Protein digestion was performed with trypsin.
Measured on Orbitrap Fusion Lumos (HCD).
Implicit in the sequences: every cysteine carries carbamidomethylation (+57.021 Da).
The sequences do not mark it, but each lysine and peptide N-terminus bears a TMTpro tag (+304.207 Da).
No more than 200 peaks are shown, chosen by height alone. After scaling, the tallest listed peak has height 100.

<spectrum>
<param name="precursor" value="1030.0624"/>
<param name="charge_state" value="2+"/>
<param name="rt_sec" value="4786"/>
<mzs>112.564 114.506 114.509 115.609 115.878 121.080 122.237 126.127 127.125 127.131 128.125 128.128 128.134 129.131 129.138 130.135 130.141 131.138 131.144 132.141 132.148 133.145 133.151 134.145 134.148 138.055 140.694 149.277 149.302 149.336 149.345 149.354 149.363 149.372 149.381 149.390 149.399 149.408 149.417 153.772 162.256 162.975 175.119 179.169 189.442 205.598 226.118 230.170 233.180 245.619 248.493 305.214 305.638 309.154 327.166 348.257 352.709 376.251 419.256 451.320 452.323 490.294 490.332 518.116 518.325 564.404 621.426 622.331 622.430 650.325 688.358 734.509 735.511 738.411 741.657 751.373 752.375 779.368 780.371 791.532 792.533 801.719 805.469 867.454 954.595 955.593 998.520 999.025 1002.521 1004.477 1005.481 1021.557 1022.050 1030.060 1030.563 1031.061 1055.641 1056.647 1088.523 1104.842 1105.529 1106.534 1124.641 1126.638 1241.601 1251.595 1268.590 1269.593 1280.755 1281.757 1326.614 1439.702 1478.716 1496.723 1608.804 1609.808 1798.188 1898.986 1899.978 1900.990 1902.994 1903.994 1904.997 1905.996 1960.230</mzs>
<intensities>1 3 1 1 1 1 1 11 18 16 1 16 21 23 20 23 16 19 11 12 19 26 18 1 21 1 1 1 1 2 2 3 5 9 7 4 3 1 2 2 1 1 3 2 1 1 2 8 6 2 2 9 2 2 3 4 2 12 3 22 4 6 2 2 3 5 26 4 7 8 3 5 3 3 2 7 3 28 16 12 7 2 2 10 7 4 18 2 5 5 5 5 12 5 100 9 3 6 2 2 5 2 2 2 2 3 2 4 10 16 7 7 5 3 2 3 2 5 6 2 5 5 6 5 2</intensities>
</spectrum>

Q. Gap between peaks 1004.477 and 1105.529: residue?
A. The difference is 101.052, which corresponds to threonine (T), residue mass 101.048.

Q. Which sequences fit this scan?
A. ANCEPQTYGIGLK
Posterior probability: 99%

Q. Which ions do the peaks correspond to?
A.
b4: 779.368
y3: 621.426
reporter ion: 133.145
reporter ion: 130.135
reporter ion: 129.131
y1: 451.320
reporter ion: 134.148
reporter ion: 128.134
reporter ion: 129.138
reporter ion: 131.138
reporter ion: 132.148
reporter ion: 127.125
reporter ion: 133.151
reporter ion: 130.141
b4 isotope: 780.371
reporter ion: 127.131
reporter ion: 128.128
y5: 791.532
reporter ion: 132.141
b1: 376.251
reporter ion: 131.144
reporter ion: 126.127
y9: 1280.755
intact tag: 305.214
b3: 650.325
y6: 954.595
y3 isotope: 622.430
y5 isotope: 792.533
a4: 751.373
b2: 490.294
b7: 1105.529
y2: 564.404
b6: 1004.477
parent++: 1030.060
y4: 734.509
b6 isotope: 1005.481
y1 isotope: 452.323
a3: 622.331
a1: 348.257
y6 isotope: 955.593
y4 isotope: 735.511
y7: 1055.641
internal PQT: 327.166
b12 isotope: 1609.808
a4 isotope: 752.375
b12: 1608.804
internal PQ: 226.118
b8: 1268.590
b7 isotope: 1106.534
internal PQT-H2O: 309.154
reporter ion: 128.125
reporter ion: 134.145

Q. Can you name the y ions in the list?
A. y1, y2, y3, y4, y5, y6, y7 and y9.

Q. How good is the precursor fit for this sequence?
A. Taking 1030.0605 as the calculated m/z, the error equals +1.8 ppm.